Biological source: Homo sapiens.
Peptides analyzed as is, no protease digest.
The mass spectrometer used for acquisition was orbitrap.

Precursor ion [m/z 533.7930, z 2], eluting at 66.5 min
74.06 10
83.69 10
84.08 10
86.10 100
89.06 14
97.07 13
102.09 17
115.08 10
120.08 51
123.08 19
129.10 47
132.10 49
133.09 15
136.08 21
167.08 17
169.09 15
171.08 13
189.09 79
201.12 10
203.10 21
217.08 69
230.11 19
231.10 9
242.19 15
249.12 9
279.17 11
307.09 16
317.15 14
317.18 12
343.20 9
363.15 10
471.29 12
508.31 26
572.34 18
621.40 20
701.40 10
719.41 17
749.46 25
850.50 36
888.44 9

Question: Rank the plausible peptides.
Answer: SETGALKTFI (secure, 99%)

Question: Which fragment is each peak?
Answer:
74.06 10 imm(T)
83.69 10 unassigned
84.08 10 imm(K-NH3)
86.10 100 imm(L/I)
89.06 14 unassigned
97.07 13 unassigned
102.09 17 unassigned
115.08 10 unassigned
120.08 51 imm(F)
123.08 19 unassigned
129.10 47 unassigned
132.10 49 y1
133.09 15 unassigned
136.08 21 unassigned
167.08 17 unassigned
169.09 15 unassigned
171.08 13 unassigned
189.09 79 a2
201.12 10 unassigned
203.10 21 ET-CO internal
217.08 69 b2
230.11 19 TGA internal
231.10 9 ET internal
242.19 15 LK internal
249.12 9 TF internal
279.17 11 y2
307.09 16 unassigned
317.15 14 unassigned
317.18 12 unassigned
343.20 9 TGAL internal
363.15 10 unassigned
471.29 12 unassigned
508.31 26 y4
572.34 18 unassigned
621.40 20 y5
701.40 10 unassigned
719.41 17 unassigned
749.46 25 y7
850.50 36 y8
888.44 9 unassigned